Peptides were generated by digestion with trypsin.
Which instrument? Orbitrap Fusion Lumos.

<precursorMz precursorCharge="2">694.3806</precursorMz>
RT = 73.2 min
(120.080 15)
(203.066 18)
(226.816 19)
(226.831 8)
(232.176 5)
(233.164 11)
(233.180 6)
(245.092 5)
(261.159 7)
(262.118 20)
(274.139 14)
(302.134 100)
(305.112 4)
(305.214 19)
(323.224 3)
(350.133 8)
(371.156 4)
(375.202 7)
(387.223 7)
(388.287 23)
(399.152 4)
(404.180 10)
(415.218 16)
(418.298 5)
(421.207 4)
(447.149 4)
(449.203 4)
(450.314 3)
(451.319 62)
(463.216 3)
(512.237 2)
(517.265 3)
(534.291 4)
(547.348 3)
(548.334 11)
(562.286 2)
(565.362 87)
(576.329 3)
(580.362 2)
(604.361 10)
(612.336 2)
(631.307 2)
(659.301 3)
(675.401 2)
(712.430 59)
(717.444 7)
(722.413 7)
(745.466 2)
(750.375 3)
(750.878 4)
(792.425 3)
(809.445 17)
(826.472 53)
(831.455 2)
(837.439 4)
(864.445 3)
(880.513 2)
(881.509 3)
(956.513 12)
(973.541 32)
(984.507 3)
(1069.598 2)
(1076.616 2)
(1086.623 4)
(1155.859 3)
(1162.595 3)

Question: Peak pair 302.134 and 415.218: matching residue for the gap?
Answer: Here the gap is 113.084, a match for leucine or isoleucine (L/I) with its residue mass of 113.084.

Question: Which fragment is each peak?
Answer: 451.32: y1 +K(+304.21) | 565.36: y2 +N | 712.43: y3 +F | 826.47: y4 +N | 973.54: y5 +F | 1086.62: y6 +L | 203.07: b2 +SD | 302.13: b3 +V | 415.22: b4 +L | 562.29: b5 +F | 547.35: y2-H2O | 548.33: y2-NH3 | 809.45: y4-NH3 | 956.51: y5-NH3 | 1069.60: y6-NH3 | 659.30: b6-NH3 | 274.14: a3 | 387.22: a4 | 534.29: a5 | 233.16: internal-LF-CO | 261.16: internal-LF | 262.12: internal-FN | 375.20: internal-LFN | 120.08: F immonium | 305.21: cleaved tag

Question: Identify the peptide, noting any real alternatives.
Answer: SDVLFNFNK(+304.21)
Chance of being right: 99%

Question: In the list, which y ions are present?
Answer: y1, y2, y3, y4, y5 and y6.

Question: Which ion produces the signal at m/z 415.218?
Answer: m/z 415.218 corresponds to b4, i.e. the first 4 residues (SDVL), charge 1+.